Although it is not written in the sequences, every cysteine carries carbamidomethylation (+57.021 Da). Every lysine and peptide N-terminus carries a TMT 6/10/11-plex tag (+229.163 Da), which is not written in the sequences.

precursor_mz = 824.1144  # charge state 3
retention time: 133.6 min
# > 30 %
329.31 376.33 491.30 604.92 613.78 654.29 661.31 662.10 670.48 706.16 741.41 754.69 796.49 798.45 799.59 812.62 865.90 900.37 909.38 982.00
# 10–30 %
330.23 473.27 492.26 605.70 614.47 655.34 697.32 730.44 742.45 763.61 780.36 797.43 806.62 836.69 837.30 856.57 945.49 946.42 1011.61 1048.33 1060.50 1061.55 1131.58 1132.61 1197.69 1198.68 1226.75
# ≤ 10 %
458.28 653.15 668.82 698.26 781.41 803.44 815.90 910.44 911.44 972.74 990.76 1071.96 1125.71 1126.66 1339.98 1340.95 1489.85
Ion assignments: 376.33 y1 +K, 491.30 y2 +D, 654.29 y3 +Y, 741.41 y4 +S, 798.45 y5 +G, 945.49 y6 +F, 1060.50 y7 +D, 1131.58 y8 +A, 730.44 y11++ +NTL, 1071.96 y18++, 329.31 b1 +V, 796.49 b6, 1011.61 b8 +NT, 1125.71 b9 +N, 1226.75 b10 +T, 613.78 b10++, 670.48 b11++ +L, 706.16 b12++ +A, 763.61 b13++ +D, 837.30 b14++ +F, 865.90 b15++ +G, 909.38 b16++ +S, 990.76 b17++ +Y, 1048.33 b18++ +D, 604.92 b10-H2O++, 661.31 b11-H2O++, 754.69 b13-H2O++, 856.57 b15-H2O++, 473.27 y2-H2O or y6++, 492.26 y2 13C, 655.34 y3 13C, 742.45 y4 13C, 797.43 b6 13C, 799.59 y5 13C, 946.42 y6 13C, 1061.55 y7 13C, 1132.61 y8 13C
Putative IDs:
1. VPGTLVNTNTLADFGSYDK 0.99
Mods: only the fixed ones
Precursor error: +2.3 ppm
Measured neutral mass: 2469.321 Da
Residues whose order the peaks leave open: P2-V6, N7-T8

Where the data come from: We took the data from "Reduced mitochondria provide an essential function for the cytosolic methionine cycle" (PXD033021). The sample under study is from Paratrimastix pyriformis. Experimental condition: material: cells; tmt channels: differential centrifugation subcellular fractions (LOPIT). The sample was digested using trypsin. For these measurements the instrument was Orbitrap Fusion and fragmentation was done by CID. MS2 resolution: low (0.5 m/z tolerance).